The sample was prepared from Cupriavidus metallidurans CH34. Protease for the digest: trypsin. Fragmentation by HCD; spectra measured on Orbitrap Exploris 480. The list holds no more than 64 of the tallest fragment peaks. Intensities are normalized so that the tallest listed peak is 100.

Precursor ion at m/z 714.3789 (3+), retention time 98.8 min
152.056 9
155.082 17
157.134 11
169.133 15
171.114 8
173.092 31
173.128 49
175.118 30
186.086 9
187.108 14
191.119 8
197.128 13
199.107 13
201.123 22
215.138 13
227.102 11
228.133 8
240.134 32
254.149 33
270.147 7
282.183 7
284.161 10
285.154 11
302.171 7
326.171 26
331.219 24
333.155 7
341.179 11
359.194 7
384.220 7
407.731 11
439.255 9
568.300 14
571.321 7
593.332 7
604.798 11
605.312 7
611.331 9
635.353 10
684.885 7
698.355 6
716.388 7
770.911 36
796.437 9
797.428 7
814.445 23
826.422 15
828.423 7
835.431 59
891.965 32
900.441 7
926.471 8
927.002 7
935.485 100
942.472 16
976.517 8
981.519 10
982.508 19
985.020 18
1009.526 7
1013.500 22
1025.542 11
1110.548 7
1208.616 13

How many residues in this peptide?
20 amino acid residues.

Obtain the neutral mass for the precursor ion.
Evaluating 3 × (m/z − 1.00728) gives 2140.115 Da.

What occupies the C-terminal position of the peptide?
R = arginine.

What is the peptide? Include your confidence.
ATVSLEN[+0.9840]GVQVLDVTAPDRR, probability 0.95

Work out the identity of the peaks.
155.082 b2-H2O+, 173.092 b2+, 173.128 int(TV-CO), 175.118 y1+, 187.108 int(VS), 201.123 int(TV), 228.133 int(VQ), 254.149 b3-H2O+, 270.147 int(TAP), 285.154 int(GVQ), 331.219 y2+, 341.179 b4-H2O+, 359.194 b4+, 407.731 y7++, 571.321 y10++, 635.353 y11++, 684.885 y12++, 698.355 y6-NH3+, 770.911 y14++, 796.437 y7-H2O+, 797.428 y7-NH3+, 814.445 y7+, 826.422 y15-H2O++, 835.431 y15++, 891.965 y16++, 926.471 y17-H2O++, 935.485 y17++, 976.517 y18-NH3++, 985.020 y18++, 1025.542 y9-NH3+

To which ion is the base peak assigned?
That peak, m/z 935.485, is y17++: the last 17 residues (SLENGVQVLDVTAPDRR), charge 2+.

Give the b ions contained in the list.
b2 and b4.

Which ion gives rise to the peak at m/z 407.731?
m/z: 407.731 | Ion: y7++ | Description: the last 7 residues (VTAPDRR), charge 2+

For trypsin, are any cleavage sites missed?
1; cleavage was missed after R19.